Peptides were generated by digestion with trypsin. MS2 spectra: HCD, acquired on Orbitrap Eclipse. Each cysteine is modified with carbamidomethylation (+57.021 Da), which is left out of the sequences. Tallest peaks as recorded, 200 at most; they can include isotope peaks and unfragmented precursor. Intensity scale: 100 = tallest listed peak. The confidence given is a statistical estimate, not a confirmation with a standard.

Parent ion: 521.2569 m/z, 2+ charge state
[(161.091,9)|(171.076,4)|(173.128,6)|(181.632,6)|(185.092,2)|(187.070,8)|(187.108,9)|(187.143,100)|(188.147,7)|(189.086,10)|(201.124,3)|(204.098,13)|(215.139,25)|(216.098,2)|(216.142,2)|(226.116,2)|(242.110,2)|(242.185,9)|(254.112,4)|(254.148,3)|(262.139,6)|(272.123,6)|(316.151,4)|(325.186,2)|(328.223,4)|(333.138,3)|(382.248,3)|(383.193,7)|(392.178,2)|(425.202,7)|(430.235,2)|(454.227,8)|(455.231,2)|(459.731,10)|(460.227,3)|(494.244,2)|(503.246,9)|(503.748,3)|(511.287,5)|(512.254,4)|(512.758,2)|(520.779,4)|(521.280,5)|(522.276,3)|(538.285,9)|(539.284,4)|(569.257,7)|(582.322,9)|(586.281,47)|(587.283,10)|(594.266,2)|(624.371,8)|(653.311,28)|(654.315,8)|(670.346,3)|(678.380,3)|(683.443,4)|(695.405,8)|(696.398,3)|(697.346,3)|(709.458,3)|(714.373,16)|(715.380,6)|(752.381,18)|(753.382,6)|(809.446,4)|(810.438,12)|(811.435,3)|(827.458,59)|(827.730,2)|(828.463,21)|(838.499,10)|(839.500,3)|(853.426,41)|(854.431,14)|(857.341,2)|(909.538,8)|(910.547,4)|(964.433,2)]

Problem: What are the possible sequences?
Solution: STTVDLYDK
Estimated confidence: high

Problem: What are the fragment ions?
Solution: 853.426 is y7, 653.311 is y5, 752.381 is y6, 854.431 is y7 M+1, 189.086 is b2, 538.285 is y4, 161.091 is a2, 654.315 is y5 M+1, 425.202 is y3, 272.123 is b3-H2O, 753.382 is y6 M+1, 262.139 is y2, 171.076 is b2-H2O, 316.151 is int TVD, 539.284 is y4 M+1, 512.254 is prec-H2O²⁺, 512.758 is prec-H2O²⁺ M+1, 392.178 is int DLY

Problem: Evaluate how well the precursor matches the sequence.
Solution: The expected m/z is 521.2586, making the error -3.2 ppm.